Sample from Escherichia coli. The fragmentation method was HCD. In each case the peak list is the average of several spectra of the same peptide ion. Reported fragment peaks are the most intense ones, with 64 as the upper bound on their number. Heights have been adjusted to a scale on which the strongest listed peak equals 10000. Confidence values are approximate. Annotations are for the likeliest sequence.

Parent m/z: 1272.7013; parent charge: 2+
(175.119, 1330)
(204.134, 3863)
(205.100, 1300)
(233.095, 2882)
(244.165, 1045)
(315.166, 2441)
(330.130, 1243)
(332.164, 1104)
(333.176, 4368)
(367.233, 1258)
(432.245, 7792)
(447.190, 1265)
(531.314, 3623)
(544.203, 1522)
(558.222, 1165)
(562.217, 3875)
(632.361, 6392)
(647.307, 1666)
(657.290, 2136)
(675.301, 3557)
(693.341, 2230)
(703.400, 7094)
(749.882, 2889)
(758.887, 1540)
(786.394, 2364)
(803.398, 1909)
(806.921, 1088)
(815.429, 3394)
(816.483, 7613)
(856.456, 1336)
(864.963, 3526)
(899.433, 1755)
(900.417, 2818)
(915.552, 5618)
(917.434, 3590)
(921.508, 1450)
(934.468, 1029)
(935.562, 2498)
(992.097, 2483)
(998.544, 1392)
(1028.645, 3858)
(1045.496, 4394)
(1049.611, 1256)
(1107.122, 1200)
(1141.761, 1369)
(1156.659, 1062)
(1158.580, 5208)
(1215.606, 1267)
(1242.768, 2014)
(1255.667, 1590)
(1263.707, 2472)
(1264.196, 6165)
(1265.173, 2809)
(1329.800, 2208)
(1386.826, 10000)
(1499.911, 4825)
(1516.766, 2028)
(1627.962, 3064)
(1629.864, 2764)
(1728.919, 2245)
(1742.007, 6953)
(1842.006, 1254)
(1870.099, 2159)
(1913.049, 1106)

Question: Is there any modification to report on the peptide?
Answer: Modifications to report: none.

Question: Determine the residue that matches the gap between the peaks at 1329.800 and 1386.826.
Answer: The residue matching the gap of 57.026 is glycine (G), residue mass 57.021.

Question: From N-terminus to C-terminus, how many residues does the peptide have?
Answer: Length: 24 residues.

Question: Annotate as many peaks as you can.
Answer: 204.13 y2+, 333.18 y3+, 432.25 y4+, 531.31 y5+, 632.36 y6+, 703.40 y7+, 816.48 y8+, 915.55 y9+, 1028.65 y10+, 1242.77 y12+, 1329.80 y13+, 1386.83 y14+, 1499.91 y15+, 1627.96 y16+, 1742.01 y17+, 1870.10 y18+, 935.56 y18++, 992.10 y19++, 1049.61 y20++, 1107.12 y21++, 1156.66 y22++, 233.10 b2+, 332.16 b3+, 447.19 b4+, 562.22 b5+, 675.30 b6+, 803.40 b7+, 917.43 b8+, 1045.50 b9+, 1158.58 b10+, 1215.61 b11+, 1516.77 b14+, 758.89 b14++, 1629.86 b15+, 815.43 b15++, 1728.92 b16+, 864.96 b16++, 1842.01 b17+, 921.51 b17++, 1913.05 b18+, 315.17 y3-H2O+, 544.20 b5-H2O+, 657.29 b6-H2O+, 899.43 b8-H2O+, 900.42 b8-NH3+, 693.34 b13-H2O++, 749.88 b14-H2O++, 806.92 b15-NH3++, 856.46 b16-NH3++, 998.54 b19-H2O++, 205.10 a2+, 647.31 a6+, 1263.71 p-H2O++, 1264.20 p-NH3++, 330.13 internal-VDD

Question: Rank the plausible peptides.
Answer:
1) TMVDDLKNQLGSTIIVLATVVEGK [0.99]